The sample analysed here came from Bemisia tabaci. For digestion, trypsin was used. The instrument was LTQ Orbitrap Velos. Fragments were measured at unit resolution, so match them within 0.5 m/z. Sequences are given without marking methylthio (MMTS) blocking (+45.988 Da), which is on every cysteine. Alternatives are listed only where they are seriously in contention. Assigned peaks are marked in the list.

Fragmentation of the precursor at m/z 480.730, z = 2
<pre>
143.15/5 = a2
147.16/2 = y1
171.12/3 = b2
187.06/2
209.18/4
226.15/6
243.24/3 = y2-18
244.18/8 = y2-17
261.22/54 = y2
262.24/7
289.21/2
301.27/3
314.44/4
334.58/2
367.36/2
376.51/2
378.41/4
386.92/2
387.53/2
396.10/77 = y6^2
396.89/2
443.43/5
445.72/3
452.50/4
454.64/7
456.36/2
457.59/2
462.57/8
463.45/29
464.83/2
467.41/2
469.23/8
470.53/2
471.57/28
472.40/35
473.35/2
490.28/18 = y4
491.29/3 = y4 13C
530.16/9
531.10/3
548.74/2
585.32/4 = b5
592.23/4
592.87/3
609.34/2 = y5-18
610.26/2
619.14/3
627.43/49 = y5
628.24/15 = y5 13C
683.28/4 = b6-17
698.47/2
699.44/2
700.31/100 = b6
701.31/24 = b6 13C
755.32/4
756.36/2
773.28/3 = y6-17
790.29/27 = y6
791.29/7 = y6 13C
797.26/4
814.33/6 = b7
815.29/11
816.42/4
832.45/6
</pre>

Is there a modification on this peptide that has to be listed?
No.

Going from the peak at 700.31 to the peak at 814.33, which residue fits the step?
The match is asparagine (N): gap 114.02, residue mass 114.04.

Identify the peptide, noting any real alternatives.
GIYHNDNK
Reliability: 99%